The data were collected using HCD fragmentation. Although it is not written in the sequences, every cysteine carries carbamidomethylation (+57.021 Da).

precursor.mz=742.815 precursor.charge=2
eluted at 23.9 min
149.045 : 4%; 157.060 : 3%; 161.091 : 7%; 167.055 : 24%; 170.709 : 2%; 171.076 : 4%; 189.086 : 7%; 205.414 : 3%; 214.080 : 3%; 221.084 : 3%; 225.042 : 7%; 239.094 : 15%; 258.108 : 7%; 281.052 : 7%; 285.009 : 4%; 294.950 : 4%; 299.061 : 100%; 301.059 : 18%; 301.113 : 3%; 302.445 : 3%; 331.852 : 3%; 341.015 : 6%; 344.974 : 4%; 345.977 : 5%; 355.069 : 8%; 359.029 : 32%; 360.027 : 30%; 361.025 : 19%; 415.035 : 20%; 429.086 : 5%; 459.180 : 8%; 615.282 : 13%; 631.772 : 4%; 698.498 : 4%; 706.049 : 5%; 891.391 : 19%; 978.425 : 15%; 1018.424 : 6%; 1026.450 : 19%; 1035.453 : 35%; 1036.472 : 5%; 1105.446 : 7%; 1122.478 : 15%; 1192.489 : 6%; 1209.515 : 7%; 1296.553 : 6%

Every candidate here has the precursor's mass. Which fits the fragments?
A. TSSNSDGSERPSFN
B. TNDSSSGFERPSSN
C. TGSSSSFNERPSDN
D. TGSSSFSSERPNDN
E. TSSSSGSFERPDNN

The answer is E.

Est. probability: 99%
Peak identities: a2 (161.091), b2-H2O (171.076), b2 (189.086), b3-H2O (258.108), y4 (459.180), y5 (615.282), y7 (891.391), y8 (978.425), y9-NH3 (1018.424), b10 (1026.450), y9 (1035.453), y10-NH3 (1105.446), y10 (1122.478), y11-NH3 (1192.489), y11 (1209.515), y12 (1296.553)